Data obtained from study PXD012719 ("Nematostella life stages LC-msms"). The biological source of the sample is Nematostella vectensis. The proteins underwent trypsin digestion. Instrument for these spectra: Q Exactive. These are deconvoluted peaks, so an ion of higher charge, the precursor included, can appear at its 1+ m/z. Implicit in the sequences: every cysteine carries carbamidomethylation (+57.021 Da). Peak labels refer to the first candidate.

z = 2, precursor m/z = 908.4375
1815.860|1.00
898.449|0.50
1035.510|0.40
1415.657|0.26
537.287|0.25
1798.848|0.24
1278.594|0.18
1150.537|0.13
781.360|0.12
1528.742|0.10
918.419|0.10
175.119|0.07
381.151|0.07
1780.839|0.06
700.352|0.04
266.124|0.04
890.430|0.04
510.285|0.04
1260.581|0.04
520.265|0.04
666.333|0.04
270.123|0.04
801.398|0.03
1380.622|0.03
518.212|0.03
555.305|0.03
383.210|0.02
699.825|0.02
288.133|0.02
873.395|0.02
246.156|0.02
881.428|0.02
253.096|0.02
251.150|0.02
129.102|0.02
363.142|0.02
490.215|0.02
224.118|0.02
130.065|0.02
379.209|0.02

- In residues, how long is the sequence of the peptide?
  15 residues in total.

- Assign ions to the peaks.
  [(175.119, "y1"), (246.156, "y2"), (251.150, "int IH"), (266.124, "int HQ"), (270.123, "b2-H2O"), (288.133, "b2"), (379.209, "int IHQ"), (381.151, "int HQD"), (383.210, "y3"), (518.212, "int HQDH"), (520.265, "b4-H2O"), (537.287, "y5"), (666.333, "b5"), (700.352, "y6"), (781.360, "b6"), (801.398, "y7"), (881.428, "y8-NH3"), (890.430, "a7"), (898.449, "y8"), (918.419, "b7"), (1035.510, "y9"), (1150.537, "y10"), (1260.581, "y11-H2O"), (1278.594, "y11"), (1415.657, "y12"), (1528.742, "y13"), (1815.860, "p")]

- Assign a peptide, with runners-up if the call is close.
  WTIHQDHPTYPGHAR (0.99)